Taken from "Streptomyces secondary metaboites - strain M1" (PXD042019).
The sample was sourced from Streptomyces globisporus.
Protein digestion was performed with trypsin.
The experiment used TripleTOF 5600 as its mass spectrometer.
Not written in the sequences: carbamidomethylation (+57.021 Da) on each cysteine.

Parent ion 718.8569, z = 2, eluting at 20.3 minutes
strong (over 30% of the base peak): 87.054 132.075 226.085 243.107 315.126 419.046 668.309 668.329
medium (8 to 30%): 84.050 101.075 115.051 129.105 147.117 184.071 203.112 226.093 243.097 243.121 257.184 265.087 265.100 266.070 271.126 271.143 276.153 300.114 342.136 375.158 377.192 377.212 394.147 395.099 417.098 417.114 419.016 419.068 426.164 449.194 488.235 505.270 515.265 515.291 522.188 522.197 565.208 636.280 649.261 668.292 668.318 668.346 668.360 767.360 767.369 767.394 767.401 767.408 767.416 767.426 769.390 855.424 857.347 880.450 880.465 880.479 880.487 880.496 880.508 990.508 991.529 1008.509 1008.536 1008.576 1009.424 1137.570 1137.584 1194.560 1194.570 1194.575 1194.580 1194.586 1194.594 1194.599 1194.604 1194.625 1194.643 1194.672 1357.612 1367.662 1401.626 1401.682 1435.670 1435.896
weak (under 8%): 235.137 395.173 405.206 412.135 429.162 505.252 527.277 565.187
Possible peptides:
- NQGEQLVYQTEK (99%)
Modified residues: none
Chemical formula: C61H97N17O23
Calculated monoisotopic mass: 1435.6943 Da
Matched intensity: 22%
Bonds covered: 8 of 11
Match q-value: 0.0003
Source protein: Chaperone protein DnaK (dnaK, A0ABM9GXV1)
Location: 508-519
Order taken from the database: N1-Q2, Q9-T10, E11-K12
Fragment matches:
- a1, 87.054
- b2-NH3, 226.085
- b2, 243.107
- y2, 276.153
- y4-NH3, 488.235
- y4, 505.270
- y5, 668.329
- y6, 767.394
- b7, 769.390
- y7, 880.479
- y8-H2O, 990.508
- y8-NH3, 991.529
- y8, 1008.536
- y9, 1137.584
- y10, 1194.599